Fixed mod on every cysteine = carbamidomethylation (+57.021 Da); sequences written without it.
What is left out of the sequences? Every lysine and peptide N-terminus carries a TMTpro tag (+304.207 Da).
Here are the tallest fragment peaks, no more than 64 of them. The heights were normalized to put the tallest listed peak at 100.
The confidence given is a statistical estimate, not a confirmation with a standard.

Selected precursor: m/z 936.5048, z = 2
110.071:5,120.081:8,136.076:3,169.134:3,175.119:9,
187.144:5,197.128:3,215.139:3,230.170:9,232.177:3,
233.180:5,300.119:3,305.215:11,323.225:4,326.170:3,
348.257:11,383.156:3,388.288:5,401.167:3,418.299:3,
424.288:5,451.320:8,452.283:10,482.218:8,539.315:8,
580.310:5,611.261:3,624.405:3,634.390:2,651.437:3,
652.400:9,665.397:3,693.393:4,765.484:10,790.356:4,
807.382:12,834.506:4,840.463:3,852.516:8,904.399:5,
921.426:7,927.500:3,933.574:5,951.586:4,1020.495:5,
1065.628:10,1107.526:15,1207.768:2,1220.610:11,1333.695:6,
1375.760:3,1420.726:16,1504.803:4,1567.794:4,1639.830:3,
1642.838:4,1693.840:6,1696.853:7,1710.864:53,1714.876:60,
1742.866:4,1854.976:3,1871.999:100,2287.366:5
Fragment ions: imm F = 120.08, y1 = 175.12, whole tag = 305.22, internal PVE = 326.17, a1 = 424.29, b1 = 452.28, y3 = 482.22, b2 = 539.32, y4 = 611.26, a3 = 624.41, b3-H2O = 634.39, b3 = 652.40, b4 = 765.48, y6-NH3 = 790.36, y6 = 807.38, b5-H2O = 834.51, b5 = 852.52, y7-NH3 = 904.40, y7 = 921.43, p-H2O++ = 927.50, b6-H2O = 933.57, b6 = 951.59, y8 = 1020.50, b7 = 1065.63, y9 = 1107.53, y10 = 1220.61, y11 = 1333.70, y12 = 1420.73, p = 1872.00
ID: FSLLSVNPVEFCR 99%
PTMs: only the fixed ones
Precursor error: +0.8 ppm
Share of listed intensity explained: 54%
Cleavages seen: 10 of 12
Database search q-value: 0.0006
Organism: Rattus norvegicus
Order not shown by the fragments: P8-V9, F11-C12

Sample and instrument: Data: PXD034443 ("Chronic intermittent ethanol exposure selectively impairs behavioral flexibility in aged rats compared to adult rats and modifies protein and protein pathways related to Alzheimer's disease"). Species: Rattus norvegicus. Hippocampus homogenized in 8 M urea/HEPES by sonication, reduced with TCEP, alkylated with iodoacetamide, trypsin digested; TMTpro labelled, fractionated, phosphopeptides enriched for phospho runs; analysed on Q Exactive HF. Conditions of this sample: material: hippocampus; time: aged (70 weeks old at start); tmt mix: ethanol gavage and water gavage rats; fraction: 19. The proteins had been digested by trypsin. Instrument of acquisition: Q Exactive HF.